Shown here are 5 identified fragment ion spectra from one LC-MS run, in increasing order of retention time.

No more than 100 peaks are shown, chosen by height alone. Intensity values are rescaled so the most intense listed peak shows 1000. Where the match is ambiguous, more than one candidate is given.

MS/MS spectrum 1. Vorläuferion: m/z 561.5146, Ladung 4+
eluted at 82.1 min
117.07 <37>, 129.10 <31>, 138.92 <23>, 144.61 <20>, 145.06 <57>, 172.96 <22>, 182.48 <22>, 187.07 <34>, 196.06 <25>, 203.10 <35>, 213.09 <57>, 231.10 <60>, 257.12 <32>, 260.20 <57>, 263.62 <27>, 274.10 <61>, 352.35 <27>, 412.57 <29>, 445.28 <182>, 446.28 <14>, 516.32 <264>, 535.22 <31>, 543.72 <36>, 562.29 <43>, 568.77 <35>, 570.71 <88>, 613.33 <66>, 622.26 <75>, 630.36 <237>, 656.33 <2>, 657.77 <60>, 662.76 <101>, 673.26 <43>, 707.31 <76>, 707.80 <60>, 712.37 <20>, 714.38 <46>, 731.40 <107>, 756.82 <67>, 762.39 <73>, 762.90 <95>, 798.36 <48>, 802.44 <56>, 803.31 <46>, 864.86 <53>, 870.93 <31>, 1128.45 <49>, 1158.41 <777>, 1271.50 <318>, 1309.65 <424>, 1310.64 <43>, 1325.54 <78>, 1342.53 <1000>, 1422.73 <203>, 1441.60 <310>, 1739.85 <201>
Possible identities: {"SGETEDTTIADIAVATNAGQIK with a calcium ion in place of two protons (+37.947 Da); the site is not settled": 0.90}
Ions assigned: a2 117.07, y1-H2O 129.10, b2 145.06, internal GE 187.07, internal TT 203.10, internal ET-H2O 213.09, internal ET 231.10, y2 260.20, b3 274.10, y4 445.28, y4 iso1 446.28, y5 516.32, y6-NH3 613.33, y6 630.36, y7-NH3 714.38, y7 731.40, y15^2 762.39, y8 802.44, b8-H2O 803.31, b11 1158.41, b12 1271.50, y13 1309.65, y13 iso1 1310.64, b13 1342.53, y14 1422.73, b14 1441.60, y17 1739.85

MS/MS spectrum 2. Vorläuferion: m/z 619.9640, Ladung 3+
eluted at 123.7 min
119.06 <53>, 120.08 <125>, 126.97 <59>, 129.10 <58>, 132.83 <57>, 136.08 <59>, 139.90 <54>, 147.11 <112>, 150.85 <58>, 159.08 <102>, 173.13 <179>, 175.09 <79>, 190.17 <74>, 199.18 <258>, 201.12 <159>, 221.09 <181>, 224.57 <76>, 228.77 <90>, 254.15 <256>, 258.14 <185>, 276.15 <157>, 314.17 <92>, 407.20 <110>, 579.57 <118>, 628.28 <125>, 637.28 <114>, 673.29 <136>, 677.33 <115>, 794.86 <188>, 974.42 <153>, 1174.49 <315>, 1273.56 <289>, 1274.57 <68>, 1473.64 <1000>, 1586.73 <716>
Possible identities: {"ASLIEAVAETSDELMEK with a sodium ion in place of a proton (+21.982 Da); the site is not settled": 0.90}
Ions assigned: y1-H2O 129.10, y1 147.11, b2 159.08, internal SL-CO 173.13, internal SL 201.12, b3-H2O 254.15, y2-H2O 258.14, y2 276.15, internal IEA 314.17, y3 407.20, y11-H2O^2 628.28, y11^2 637.28, y8 974.42, y10 1174.49, y11 1273.56, y11 iso1 1274.57, y13 1473.64, y14 1586.73

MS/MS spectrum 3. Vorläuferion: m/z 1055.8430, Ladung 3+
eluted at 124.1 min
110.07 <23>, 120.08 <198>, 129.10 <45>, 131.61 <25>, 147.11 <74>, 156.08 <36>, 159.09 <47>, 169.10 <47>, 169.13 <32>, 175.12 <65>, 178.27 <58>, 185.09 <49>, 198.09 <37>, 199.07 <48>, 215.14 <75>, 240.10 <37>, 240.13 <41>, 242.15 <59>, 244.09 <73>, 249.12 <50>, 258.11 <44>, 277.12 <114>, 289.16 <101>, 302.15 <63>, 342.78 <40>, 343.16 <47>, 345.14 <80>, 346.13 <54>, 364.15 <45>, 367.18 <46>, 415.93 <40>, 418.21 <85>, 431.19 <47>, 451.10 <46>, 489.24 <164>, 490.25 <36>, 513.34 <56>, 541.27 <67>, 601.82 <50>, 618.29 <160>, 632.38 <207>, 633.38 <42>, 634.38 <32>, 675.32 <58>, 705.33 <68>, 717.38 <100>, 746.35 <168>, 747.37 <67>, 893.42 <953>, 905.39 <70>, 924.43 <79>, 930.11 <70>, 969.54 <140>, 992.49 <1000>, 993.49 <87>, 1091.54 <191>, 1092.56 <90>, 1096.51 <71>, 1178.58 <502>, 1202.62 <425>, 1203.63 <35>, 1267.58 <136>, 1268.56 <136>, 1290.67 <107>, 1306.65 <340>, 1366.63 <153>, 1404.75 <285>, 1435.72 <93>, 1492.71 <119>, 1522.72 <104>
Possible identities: {"YGIREMEVTDEVFESKASVVFQEAENR selected as M+3": 0.90}
Bonds covered: 10 of 26
Ions assigned: imm F 120.08, y1 175.12, internal QE-H2O 240.10, internal EN 244.09, internal FE-CO 249.12, internal QE 258.11, internal FE 277.12, y2 289.16, internal FES 364.15, b6-NH3^2 367.18, y3 418.21, b7-H2O^2 431.19, y4 489.24, y4 iso1 490.25, y5 618.29, y6 746.35, y7 893.42, y8 992.49, y8 iso1 993.49, y9 1091.54, y10 1178.58

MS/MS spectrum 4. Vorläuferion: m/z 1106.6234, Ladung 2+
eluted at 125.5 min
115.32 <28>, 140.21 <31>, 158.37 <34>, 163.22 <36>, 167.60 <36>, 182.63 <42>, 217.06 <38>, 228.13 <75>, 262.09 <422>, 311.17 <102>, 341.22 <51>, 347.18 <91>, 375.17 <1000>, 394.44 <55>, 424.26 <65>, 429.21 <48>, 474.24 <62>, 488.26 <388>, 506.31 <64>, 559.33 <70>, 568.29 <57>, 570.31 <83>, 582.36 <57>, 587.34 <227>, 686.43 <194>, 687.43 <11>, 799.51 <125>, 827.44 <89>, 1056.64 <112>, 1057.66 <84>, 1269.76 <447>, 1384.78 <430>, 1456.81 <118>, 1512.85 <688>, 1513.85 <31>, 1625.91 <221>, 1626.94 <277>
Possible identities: {"M[+15.9949]NILVIGAN[+0.9840]GGVGSLLVQQLAK": 0.90}
Bonds covered: 10 of 21
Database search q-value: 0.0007
Ions assigned: internal NI 228.13, b2 262.09, b3-CH4SO 311.17, internal NIL 341.22, a3 347.18, b3 375.17, b4 488.26, b5-NH3 570.31, y5 587.34, y6 686.43, y6 iso1 687.43, y7 799.51, y10 1056.64, y13 1269.76, y14 1384.78, y16 1512.85, y16 iso1 1513.85, b17 1625.91

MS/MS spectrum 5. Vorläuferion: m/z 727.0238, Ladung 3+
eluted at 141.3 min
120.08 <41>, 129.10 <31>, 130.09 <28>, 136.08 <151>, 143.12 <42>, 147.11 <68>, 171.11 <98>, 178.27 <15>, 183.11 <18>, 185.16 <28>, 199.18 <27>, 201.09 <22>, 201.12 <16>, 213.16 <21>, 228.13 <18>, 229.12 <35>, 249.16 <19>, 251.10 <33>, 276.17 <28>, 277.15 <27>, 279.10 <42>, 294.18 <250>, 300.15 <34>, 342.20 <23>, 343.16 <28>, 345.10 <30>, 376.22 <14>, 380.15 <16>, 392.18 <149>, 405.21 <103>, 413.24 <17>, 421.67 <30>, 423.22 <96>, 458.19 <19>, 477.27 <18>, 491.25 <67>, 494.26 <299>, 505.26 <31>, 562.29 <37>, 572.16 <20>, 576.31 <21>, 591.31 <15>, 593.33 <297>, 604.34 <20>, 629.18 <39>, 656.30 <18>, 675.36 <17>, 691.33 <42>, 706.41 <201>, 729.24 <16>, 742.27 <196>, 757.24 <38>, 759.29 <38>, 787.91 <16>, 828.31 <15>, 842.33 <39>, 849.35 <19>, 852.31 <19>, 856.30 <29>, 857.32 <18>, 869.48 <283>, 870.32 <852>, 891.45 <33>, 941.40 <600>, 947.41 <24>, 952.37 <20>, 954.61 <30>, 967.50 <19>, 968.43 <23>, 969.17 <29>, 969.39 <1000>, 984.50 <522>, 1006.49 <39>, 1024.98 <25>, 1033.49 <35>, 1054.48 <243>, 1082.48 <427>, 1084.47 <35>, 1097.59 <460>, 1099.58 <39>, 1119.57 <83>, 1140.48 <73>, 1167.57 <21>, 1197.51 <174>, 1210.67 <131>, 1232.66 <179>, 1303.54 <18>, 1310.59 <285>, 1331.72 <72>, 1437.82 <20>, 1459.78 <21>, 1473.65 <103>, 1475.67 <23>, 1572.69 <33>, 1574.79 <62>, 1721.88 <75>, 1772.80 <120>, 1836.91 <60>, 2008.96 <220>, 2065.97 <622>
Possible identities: {"LGGDDFDQVIIDYLVAEFK with a sodium ion in place of a proton (+21.982 Da) (unlocalised)": 0.90}
Ions assigned: imm F 120.08, y1-H2O 129.10, y1-NH3 130.09, imm Y 136.08, a2 143.12, y1 147.11, b2 171.11, internal VI-CO 185.16, internal AE 201.09, internal ID-CO 201.12, internal VI 213.16, b3 228.13, internal ID 229.12, internal DY-CO 251.10, y2-H2O 276.17, y2-NH3 277.15, internal DY 279.10, y2 294.18, internal VAE 300.15, internal IID 342.20, b4 343.16, internal GGDD 345.10, internal YLV 376.22, internal IDY 392.18, y3-H2O 405.21, internal LVAE 413.24, y3 423.22, b5 458.19, internal DYLV 491.25, y4 494.26, internal IIDY 505.26, y5-NH3 576.31, y5 593.33, y6 706.41, b7 742.27, y13^2 787.91, a8 842.33, b8-H2O 852.31, y7 869.48, b8 870.32, a9 941.40, b9-NH3 952.37, b9 969.39, y8 984.50, y18-NH3^2 1024.98, y18^2 1033.49, a10 1054.48, b10 1082.48, y9 1097.59, y10 1210.67, b12 1310.59, b13 1473.65, y14 1721.88, y15 1836.91, y17 2008.96, y18 2065.97

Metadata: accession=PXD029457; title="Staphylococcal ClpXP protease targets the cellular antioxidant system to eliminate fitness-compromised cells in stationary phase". Material from Staphylococcus aureus was analysed. Protease used: trypsin. MS instrument: Orbitrap Fusion Lumos.